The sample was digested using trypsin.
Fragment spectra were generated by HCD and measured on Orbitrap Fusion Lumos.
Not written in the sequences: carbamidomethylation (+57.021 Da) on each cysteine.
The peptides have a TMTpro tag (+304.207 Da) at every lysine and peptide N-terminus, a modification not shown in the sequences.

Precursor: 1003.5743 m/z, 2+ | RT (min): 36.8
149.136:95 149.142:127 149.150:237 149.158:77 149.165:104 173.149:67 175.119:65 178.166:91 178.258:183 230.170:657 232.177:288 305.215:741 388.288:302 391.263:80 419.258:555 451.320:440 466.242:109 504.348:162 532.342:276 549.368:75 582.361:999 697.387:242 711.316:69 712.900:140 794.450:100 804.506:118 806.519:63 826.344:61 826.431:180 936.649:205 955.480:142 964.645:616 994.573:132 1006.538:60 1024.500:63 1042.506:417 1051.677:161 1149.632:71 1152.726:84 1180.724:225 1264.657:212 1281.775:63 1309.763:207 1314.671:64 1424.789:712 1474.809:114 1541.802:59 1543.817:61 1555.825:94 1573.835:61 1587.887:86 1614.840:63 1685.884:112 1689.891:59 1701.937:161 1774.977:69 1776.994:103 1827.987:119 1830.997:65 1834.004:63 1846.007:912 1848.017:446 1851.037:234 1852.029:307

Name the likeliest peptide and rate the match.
{"NLKSEEDMK": "very strong"}

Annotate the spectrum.
305.215 (whole tag), 391.263 (a1), 419.258 (b1), 451.320 (y1), 504.348 (a2), 532.342 (b2), 582.361 (y2), 697.387 (y3), 712.900 (b7^2), 794.450 (y8^2), 826.431 (y4), 936.649 (a3), 955.480 (y5), 964.645 (b3), 994.573 (prec-H2O^2), 1024.500 (y6-H2O), 1042.506 (y6), 1051.677 (b4), 1152.726 (a5), 1180.724 (b5), 1281.775 (a6), 1309.763 (b6), 1424.789 (b7), 1474.809 (y7), 1555.825 (b8), 1587.887 (y8)